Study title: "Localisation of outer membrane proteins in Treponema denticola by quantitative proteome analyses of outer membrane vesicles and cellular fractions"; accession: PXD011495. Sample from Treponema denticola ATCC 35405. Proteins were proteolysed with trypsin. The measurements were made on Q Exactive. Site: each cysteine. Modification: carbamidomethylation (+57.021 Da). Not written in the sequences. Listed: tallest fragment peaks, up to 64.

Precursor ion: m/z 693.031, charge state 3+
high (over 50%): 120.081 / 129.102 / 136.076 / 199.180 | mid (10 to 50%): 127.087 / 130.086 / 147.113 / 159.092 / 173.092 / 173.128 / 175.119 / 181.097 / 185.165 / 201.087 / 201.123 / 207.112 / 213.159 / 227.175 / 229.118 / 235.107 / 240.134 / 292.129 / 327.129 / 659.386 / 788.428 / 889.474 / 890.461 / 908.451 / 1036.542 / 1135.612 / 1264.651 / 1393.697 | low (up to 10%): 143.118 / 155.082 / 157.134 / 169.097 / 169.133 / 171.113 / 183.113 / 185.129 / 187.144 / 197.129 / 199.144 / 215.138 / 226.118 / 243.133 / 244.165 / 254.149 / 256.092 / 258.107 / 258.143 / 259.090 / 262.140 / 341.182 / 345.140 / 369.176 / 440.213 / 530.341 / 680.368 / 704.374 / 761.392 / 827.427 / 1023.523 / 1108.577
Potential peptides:
1. LIAEGSIEEVFTEENLRK (confidence 99%)
Mods: none | Calculated monoisotopic mass: 2076.0739 Da | Matched intensity: 47% | From protein: Zinc ABC transporter, ATP-binding protein (troB, Q73ND0) | Species: Treponema denticola | Measured neutral mass: 2076.071 Da | Stretches of unproven order: A3-I7, N15-R17
Peak identities: imm F at 120.081, y1-H2O at 129.102, y1-NH3 at 130.086, y1 at 147.113, a2 at 199.180, b2 at 227.175, int(GSI-H2O) at 240.134, int(AEG) at 258.107, int(GSI) at 258.143, int(AEGS) at 345.140, y4 at 530.341, y5 at 659.386, y6 at 788.428, y7 at 889.474, y8 at 1036.542, y9 at 1135.612, y10 at 1264.651, y11 at 1393.697